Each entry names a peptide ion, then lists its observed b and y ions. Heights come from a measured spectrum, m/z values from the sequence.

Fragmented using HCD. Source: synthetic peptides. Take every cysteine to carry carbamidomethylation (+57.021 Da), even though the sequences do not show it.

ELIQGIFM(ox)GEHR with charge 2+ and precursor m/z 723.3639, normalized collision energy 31
175.12 / 160 = y1
243.13 / 829 = b2
312.18 / 230 = y2
356.22 / 130 = b3
396.68 / 60 = y6²⁺
441.22 / 20 = y3
481.73 / 80 = y8²⁺
484.28 / 30 = b4
498.24 / 210 = y4
541.30 / 110 = b5
545.76 / 210 = y9²⁺
602.30 / 260 = y10²⁺
645.28 / 150 = y5
654.38 / 30 = b6
658.84 / 40 = y11²⁺
792.35 / 629 = y6
905.43 / 150 = y7
962.45 / 999 = y8
1090.51 / 519 = y9
1203.59 / 100 = y10

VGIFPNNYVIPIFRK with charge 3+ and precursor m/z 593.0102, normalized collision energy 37
157.10 / 50 = b2
270.18 / 110 = b3
303.21 / 20 = y2
330.71 / 120 = y5²⁺
417.25 / 20 = b4
450.28 / 80 = y3
563.37 / 80 = y4
632.36 / 20 = y10²⁺
660.42 / 999 = y5
680.89 / 90 = y11²⁺
742.39 / 80 = b7
754.42 / 50 = y12²⁺
773.50 / 310 = y6
872.57 / 270 = y7
905.45 / 50 = b8
1004.52 / 20 = b9
1035.64 / 90 = y8
1149.68 / 90 = y9
1263.72 / 60 = y10
1360.77 / 40 = y11

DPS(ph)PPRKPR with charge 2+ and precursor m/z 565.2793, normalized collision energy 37
175.12 / 40 = y1
375.74 / 999 = y6²⁺
400.27 / 40 = y3
653.42 / 40 = y5
750.47 / 130 = y6

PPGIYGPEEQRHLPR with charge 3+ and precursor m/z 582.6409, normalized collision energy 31
175.12 / 30 = y1
195.11 / 20 = b2
252.13 / 20 = b3
272.17 / 40 = y2
365.22 / 50 = b4
385.26 / 10 = y3
403.74 / 200 = y6²⁺
468.26 / 80 = y7²⁺
522.31 / 40 = y4
528.28 / 20 = b5
581.31 / 110 = y9²⁺
609.82 / 320 = y10²⁺
612.80 / 20 = b11²⁺
691.35 / 599 = y11²⁺
737.88 / 30 = b13²⁺
747.89 / 140 = y12²⁺
776.40 / 629 = y13²⁺
786.40 / 20 = b14²⁺
806.47 / 20 = y6
811.40 / 20 = b8
824.93 / 999 = y14²⁺
940.44 / 40 = b9